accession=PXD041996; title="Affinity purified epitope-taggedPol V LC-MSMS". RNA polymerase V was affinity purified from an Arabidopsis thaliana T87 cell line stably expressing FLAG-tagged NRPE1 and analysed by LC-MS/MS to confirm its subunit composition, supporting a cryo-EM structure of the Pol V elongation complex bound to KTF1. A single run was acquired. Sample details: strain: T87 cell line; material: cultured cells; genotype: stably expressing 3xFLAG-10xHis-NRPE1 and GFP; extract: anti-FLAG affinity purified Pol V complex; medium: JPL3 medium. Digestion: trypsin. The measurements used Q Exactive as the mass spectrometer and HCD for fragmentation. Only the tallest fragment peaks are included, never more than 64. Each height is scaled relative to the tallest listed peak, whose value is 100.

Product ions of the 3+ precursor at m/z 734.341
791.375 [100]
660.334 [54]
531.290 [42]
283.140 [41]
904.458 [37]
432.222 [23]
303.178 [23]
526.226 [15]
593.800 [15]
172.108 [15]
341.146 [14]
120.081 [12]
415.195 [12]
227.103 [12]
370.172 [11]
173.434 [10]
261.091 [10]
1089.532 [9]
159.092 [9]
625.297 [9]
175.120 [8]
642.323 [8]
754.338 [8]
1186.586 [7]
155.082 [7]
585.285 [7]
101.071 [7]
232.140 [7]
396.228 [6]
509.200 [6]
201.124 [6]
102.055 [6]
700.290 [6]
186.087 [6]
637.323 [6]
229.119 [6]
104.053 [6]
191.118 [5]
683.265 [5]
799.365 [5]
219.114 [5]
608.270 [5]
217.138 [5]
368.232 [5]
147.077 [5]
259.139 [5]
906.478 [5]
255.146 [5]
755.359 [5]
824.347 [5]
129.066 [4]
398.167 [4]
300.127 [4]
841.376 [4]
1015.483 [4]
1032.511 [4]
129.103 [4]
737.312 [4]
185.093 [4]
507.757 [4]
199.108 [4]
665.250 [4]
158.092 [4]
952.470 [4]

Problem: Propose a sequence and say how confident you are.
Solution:
  SSPENGQVESPGQIMEVEAGR: 90%

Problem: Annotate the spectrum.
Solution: [(101.071, "Q immonium"), (102.055, "E immonium"), (104.053, "M immonium"), (129.066, "internal AG"), (147.077, "a2"), (155.082, "internal PG"), (158.092, "y1-NH3"), (175.120, "y1"), (185.093, "internal SP"), (186.087, "internal GQ"), (199.108, "internal PE-CO"), (201.124, "internal VE-CO"), (227.103, "internal PE"), (229.119, "internal VE"), (232.140, "y2"), (261.091, "internal ME"), (283.140, "internal PGQ"), (303.178, "y3"), (341.146, "internal PEN"), (370.172, "internal SPGQ"), (396.228, "internal PGQI"), (398.167, "internal PENG"), (415.195, "y4-NH3"), (432.222, "y4"), (507.757, "y9-H2O++"), (526.226, "internal PENGQ"), (531.290, "y5"), (585.285, "y11-NH3++"), (593.800, "y11++"), (625.297, "internal PENGQV"), (637.323, "y12++"), (642.323, "y6-H2O"), (660.334, "y6"), (683.265, "b7-NH3"), (700.290, "b7"), (791.375, "y7"), (799.365, "b8"), (904.458, "y8"), (1015.483, "y9-NH3"), (1032.511, "y9"), (1089.532, "y10"), (1186.586, "y11")]